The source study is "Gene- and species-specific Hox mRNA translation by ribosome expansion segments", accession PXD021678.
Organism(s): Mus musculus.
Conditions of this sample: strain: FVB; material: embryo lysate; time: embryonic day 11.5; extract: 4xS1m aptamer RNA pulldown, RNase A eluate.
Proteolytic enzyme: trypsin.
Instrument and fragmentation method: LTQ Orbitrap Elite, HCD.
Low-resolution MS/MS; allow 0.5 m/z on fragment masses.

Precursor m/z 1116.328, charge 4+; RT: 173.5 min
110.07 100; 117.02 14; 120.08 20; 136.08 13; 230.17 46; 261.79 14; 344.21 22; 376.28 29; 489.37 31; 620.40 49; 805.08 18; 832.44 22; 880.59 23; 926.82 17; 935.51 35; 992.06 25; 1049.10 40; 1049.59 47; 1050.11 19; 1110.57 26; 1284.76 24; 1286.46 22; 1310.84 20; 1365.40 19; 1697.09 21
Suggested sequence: (tmt)-NNASTDYDLSDK(tmt)SINPLGGFVHYGEVTNDFIMLK(tmt)
Est. probability: 0.90
Modifications: a TMT 6/10/11-plex tag on the N-terminus, a TMT 6/10/11-plex tag on K12 and a TMT 6/10/11-plex tag on K34; Elemental formula: C191[13C]12H312N45[15N]3O62S; Calculated mass: 4461.2771 Da; Intensity explained: 64%; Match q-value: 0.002; Precursor neutral mass: 4461.283 Da; Residues the ladder does not order: N2-D6, Y7-D8, L9-I14, P16-F20, V21-D29, F30-I31
Fragment matches: imm(H) at 110.07, imm(F) at 120.08, imm(Y) at 136.08, b1 at 344.21, y1 at 376.28, y2 at 489.37, y3 at 620.40, b6 at 832.44, y5 at 880.59, b13(2+) or b22(3+) at 935.51, b14(2+) at 992.06, b15(2+) at 1049.10, b8 at 1110.57, b20(2+) at 1284.76